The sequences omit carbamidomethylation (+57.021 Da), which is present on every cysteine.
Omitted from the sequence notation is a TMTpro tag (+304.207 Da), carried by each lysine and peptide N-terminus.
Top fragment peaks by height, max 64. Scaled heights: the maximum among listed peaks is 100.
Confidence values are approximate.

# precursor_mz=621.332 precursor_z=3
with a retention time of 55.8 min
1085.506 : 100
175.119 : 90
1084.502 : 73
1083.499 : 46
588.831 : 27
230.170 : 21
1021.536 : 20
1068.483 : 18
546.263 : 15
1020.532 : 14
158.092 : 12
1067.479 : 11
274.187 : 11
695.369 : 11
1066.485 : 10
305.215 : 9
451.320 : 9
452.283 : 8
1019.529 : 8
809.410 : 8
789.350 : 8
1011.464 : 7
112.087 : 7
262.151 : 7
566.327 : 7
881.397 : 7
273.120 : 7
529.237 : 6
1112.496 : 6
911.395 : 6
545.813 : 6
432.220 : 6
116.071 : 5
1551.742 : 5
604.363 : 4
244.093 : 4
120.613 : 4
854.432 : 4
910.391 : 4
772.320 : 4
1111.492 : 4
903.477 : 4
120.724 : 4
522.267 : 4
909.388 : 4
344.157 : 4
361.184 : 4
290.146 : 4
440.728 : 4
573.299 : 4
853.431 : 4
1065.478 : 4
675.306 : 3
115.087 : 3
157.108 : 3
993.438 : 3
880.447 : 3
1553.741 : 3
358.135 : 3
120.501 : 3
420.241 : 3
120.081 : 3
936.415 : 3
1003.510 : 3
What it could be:
  KEDTYPEESR (highly likely)
Share of listed intensity explained: 19%
Bonds covered: 3 of 9
Protein's organism: Homo sapiens
Precursor neutral mass: 1860.974 Da
Residues whose order the peaks leave open: K1-D3, T4-E8
Fragment annotation:
1085.506 : 100 (none)
175.119 : 90 (y1)
1084.502 : 73 (none)
1083.499 : 46 (none)
588.831 : 27 (none)
230.170 : 21 (none)
1021.536 : 20 (none)
1068.483 : 18 (none)
546.263 : 15 (none)
1020.532 : 14 (none)
158.092 : 12 (y1-17)
1067.479 : 11 (none)
274.187 : 11 (none)
695.369 : 11 (none)
1066.485 : 10 (none)
305.215 : 9 (tag ion)
451.320 : 9 (none)
452.283 : 8 (none)
1019.529 : 8 (none)
809.410 : 8 (none)
789.350 : 8 (none)
1011.464 : 7 (none)
112.087 : 7 (immonium R-17)
262.151 : 7 (y2)
566.327 : 7 (none)
881.397 : 7 (y7)
273.120 : 7 (none)
529.237 : 6 (none)
1112.496 : 6 (none)
911.395 : 6 (none)
545.813 : 6 (none)
432.220 : 6 (none)
116.071 : 5 (none)
1551.742 : 5 (none)
604.363 : 4 (none)
244.093 : 4 (none)
120.613 : 4 (none)
854.432 : 4 (none)
910.391 : 4 (none)
772.320 : 4 (none)
1111.492 : 4 (none)
903.477 : 4 (none)
120.724 : 4 (none)
522.267 : 4 (none)
909.388 : 4 (none)
344.157 : 4 (none)
361.184 : 4 (none)
290.146 : 4 (none)
440.728 : 4 (none)
573.299 : 4 (none)
853.431 : 4 (none)
1065.478 : 4 (none)
675.306 : 3 (none)
115.087 : 3 (none)
157.108 : 3 (y1-18)
993.438 : 3 (none)
880.447 : 3 (none)
1553.741 : 3 (none)
358.135 : 3 (none)
120.501 : 3 (none)
420.241 : 3 (none)
120.081 : 3 (none)
936.415 : 3 (none)
1003.510 : 3 (none)
Probable second peptide in the scan: FNENAADR (2+, m/z 620.82): y2 (290.15) | y3 (361.18) | y4 (432.22) | y5 (546.26) | b2 (566.33) | y6 (675.31) | b3 (695.37) | y7 (789.35) | b4 (809.41) | b5 (880.45)

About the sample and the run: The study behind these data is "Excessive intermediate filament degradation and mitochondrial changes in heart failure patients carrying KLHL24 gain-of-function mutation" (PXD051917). This one is from Homo sapiens. Enzyme: trypsin. The spectra come from Orbitrap Exploris 480, and fragmentation was by HCD.